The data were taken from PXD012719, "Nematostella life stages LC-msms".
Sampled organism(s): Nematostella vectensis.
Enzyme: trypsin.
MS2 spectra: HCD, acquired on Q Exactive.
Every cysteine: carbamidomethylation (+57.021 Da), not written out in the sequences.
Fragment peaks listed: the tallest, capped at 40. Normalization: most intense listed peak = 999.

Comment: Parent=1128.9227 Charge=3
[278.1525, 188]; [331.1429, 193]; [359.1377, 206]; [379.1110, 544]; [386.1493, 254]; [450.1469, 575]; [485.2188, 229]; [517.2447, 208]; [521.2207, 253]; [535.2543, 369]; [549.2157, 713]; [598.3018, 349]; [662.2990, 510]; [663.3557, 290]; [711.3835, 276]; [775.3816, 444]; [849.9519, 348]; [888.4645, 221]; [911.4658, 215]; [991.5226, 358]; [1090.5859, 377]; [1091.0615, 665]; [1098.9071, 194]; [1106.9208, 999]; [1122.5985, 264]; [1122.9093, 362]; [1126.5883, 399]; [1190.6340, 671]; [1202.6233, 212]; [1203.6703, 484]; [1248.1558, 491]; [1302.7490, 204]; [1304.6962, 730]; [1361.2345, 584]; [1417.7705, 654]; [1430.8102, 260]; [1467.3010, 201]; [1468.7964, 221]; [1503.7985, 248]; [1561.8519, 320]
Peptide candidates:
1. M[+15.9949]ACAVLLLDKAPTFHHM[+15.9949]QVLVNTVKQEMK	90%
Mods: oxidation on M1 and oxidation on M17
Formula: C148H246N40O42S4
Precursor mass error: +7.0 ppm
Backbone bonds with an ion: 11 of 28
From protein: Vitellogenin (NEMVEDRAFT_v1g205229, A7S177)
Protein's organism: Nematostella vectensis
Measured neutral mass: 3383.746 Da
Residues the ladder does not order: M1-C3, D9-A11, P12-H16, M17-V24, Q26-E27, M28-K29
Assigned peaks:
278.1525  y2
331.1429  int. CAV
379.1110  b3
386.1493  b4-CH4SO
450.1469  b4
485.2188  b5-CH4SO
517.2447  y4-H2O
521.2207  a5
535.2543  y4
549.2157  b5
598.3018  b6-CH4SO
662.2990  b6
663.3557  y5
711.3835  b7-CH4SO
775.3816  b7
888.4645  b8
911.4658  b16++
1122.9093  parent-H2O+++
1202.6233  b11
1503.7985  y26++